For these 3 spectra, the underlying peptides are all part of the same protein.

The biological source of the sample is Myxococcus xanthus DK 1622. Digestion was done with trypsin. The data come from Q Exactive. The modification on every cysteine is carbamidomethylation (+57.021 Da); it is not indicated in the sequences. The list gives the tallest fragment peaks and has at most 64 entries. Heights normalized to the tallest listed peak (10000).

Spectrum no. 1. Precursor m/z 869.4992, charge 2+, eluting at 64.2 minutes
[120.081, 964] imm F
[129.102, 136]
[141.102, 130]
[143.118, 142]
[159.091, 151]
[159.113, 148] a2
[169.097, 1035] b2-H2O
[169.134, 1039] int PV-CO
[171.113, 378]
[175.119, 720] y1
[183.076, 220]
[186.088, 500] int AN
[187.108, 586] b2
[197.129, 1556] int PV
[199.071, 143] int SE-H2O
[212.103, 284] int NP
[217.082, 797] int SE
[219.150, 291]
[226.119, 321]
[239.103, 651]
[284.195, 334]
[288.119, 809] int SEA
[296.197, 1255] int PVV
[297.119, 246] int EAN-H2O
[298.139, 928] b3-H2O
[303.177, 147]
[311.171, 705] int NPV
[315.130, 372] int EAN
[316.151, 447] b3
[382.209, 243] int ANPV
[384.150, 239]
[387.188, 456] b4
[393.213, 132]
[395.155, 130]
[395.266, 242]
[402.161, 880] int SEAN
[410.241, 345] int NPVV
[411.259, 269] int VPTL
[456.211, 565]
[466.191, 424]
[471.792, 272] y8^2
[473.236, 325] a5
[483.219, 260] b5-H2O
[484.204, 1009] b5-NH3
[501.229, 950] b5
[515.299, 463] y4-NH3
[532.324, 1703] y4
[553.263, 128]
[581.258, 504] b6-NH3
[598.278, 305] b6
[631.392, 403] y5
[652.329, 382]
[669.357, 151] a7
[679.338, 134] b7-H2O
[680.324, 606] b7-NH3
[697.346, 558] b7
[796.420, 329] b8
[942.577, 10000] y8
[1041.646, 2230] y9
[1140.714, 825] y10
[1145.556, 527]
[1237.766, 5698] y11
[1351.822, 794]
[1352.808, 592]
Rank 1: VSEANPVVPTLVPLFR - almost certain, 99%

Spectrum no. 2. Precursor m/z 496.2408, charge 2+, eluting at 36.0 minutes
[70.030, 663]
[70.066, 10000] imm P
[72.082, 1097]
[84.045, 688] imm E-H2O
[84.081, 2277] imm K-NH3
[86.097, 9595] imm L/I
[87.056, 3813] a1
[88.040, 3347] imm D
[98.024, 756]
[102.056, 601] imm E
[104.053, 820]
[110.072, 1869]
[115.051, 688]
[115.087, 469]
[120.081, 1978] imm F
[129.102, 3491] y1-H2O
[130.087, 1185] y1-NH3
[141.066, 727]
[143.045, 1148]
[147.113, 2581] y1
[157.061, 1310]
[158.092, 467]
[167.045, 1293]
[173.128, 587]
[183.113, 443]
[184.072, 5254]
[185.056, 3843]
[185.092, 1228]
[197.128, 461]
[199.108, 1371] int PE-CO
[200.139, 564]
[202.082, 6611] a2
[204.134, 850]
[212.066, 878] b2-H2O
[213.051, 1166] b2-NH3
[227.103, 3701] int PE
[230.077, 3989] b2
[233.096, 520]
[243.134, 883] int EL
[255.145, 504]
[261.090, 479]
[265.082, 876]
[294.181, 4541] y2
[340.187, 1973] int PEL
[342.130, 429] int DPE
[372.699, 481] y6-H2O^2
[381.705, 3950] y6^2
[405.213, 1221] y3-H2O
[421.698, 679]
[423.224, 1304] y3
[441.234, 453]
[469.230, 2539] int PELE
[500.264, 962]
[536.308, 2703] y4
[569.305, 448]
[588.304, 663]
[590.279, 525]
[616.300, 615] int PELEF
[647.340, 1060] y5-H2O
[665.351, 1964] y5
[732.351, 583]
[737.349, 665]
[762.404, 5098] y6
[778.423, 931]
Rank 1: NDPELEFK - almost certain, 99%

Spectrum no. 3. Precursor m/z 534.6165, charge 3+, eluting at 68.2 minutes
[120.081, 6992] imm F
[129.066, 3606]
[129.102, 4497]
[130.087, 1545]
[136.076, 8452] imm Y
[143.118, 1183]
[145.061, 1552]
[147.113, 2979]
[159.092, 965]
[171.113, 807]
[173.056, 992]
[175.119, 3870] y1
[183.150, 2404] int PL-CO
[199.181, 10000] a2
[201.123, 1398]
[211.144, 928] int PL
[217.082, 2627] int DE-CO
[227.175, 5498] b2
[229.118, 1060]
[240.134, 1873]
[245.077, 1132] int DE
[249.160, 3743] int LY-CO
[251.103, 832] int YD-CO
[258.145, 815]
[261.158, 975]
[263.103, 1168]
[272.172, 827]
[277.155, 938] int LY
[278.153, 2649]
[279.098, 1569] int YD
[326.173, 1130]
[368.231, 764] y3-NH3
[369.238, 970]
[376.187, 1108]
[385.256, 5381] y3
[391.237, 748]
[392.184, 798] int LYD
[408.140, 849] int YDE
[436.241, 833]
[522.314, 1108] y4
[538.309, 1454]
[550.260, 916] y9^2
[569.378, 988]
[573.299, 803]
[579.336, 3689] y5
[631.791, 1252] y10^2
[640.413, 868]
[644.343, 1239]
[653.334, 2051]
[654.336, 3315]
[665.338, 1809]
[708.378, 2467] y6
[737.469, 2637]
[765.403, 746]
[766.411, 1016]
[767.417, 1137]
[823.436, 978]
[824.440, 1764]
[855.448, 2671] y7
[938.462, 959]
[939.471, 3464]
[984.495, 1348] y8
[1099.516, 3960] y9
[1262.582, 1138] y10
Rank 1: ILLYDEFEGHPLR - almost certain, 99%

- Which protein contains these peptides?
  NADH-quinone oxidoreductase subunit C (nuoC, Q1D8S6).

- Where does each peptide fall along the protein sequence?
  NDPELEFK (25-32), VSEANPVVPTLVPLFR (73-88), ILLYDEFEGHPLR (114-126).

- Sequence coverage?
  Coverage: 37 of 156 residues, 24%.